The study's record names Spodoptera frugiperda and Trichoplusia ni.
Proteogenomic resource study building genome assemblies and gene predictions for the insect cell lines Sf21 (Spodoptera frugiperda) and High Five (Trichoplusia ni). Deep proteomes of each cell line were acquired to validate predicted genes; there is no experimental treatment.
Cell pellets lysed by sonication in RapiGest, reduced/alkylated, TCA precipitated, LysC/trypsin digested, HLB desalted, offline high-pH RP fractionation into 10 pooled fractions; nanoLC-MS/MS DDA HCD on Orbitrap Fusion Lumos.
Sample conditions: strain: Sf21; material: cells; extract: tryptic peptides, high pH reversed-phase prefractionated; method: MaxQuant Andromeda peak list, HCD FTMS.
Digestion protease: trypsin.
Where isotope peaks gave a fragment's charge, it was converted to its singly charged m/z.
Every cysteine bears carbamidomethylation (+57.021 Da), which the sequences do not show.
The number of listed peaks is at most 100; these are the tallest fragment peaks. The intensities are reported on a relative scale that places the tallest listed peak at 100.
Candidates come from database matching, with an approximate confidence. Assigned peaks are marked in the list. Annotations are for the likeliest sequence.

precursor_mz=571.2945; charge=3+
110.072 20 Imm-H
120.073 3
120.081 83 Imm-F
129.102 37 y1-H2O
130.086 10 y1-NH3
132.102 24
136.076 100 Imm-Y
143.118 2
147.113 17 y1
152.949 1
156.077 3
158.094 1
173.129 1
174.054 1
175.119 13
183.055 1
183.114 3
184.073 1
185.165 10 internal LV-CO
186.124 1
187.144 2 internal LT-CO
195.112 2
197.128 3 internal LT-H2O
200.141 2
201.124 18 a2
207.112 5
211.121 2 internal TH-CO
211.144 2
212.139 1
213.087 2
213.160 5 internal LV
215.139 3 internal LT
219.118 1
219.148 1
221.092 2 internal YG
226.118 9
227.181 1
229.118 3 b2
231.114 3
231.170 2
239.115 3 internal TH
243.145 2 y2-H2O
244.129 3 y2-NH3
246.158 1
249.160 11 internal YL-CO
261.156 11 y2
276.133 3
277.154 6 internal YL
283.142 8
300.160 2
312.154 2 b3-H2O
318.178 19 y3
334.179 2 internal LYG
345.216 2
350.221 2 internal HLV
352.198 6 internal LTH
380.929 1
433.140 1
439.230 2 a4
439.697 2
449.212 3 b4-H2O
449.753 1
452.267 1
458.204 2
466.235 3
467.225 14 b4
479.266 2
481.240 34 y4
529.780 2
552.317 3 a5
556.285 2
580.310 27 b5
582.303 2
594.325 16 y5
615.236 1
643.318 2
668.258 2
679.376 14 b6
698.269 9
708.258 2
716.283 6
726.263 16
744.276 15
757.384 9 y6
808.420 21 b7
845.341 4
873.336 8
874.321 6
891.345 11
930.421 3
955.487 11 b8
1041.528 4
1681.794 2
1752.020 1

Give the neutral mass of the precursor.
1710.862 Da, the result of (m/z minus 1.00728) times 3.

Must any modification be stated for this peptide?
No, none.

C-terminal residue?
K (lysine).

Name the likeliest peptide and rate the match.
DLTHLVEFYLYGNK
P(correct): 0.99

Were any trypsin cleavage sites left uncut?
It has none.

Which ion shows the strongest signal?
The ion observed at m/z 136.076 is Imm-Y. It represents the immonium ion of tyrosine.

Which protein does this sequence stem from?
Leucine-rich repeat protein soc-2 homolog (LOC118269631, A0A9R0EKT4, Spodoptera frugiperda), residues 107 to 120; the same sequence is also encoded elsewhere (other genes: 2).

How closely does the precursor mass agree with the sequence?
The deviation from the calculated m/z of 571.2945 is 0.0 ppm.